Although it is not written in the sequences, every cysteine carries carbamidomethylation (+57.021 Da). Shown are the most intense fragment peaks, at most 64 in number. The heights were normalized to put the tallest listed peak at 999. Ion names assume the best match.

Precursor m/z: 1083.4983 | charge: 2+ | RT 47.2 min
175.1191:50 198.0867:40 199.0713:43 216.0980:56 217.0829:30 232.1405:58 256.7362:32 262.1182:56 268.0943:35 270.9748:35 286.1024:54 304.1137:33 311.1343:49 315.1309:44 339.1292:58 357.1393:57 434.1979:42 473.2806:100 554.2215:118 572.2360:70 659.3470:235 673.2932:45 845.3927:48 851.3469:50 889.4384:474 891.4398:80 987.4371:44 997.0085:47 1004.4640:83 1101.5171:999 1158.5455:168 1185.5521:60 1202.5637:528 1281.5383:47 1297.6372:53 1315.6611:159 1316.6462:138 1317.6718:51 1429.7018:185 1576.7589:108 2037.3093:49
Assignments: 175.1191 (y1+ +R), 232.1405 (y2+ +G), 473.2806 (y4+ +QL), 659.3470 (y6+ +GE), 889.4384 (y8+ +TE), 1004.4640 (y9+ +D), 1101.5171 (y10+ +P), 1202.5637 (y11+ +T), 1429.7018 (y13+ +NI), 1576.7589 (y14+ +F), 217.0829 (b2+ +ES), 304.1137 (b3+ +S), 851.3469 (b9+), 987.4371 (y9-NH3+), 1297.6372 (y12-H2O+), 199.0713 (b2-H2O+), 286.1024 (b3-H2O+), 357.1393 (b4-H2O+), 572.2360 (b7-H2O+), 198.0867 (SAG-H2O internal), 216.0980 (SAG internal), 262.1182 (FN internal), 315.1309 (GEQ internal)
Peptide: ESSAGGTFNITPDTEGEQLGR
Assignment confidence: very strong
Runners-up: -
Chemical formula: C89H140N26O37
Error: -2.4 ppm
Matched intensity: 73%
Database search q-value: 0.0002
Species: Madurella mycetomatis
Neutral mass: 2164.982 Da
Stretches of unproven order: E1-S2, A4-T7, T14-E15, G16-E17, Q18-L19

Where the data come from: Organism(s): Madurella mycetomatis. Experimental condition: strain: MM55; material: mycelia; treatment: iron limitation; time: 7 days; medium: iron-deplete yeast nitrogen base with glucose and glutamine, pH 6.5; extract: SDS lysate, FASP tryptic digest. The digest was prepared with trypsin. Acquisition details: instrument Q Exactive, fragmentation HCD.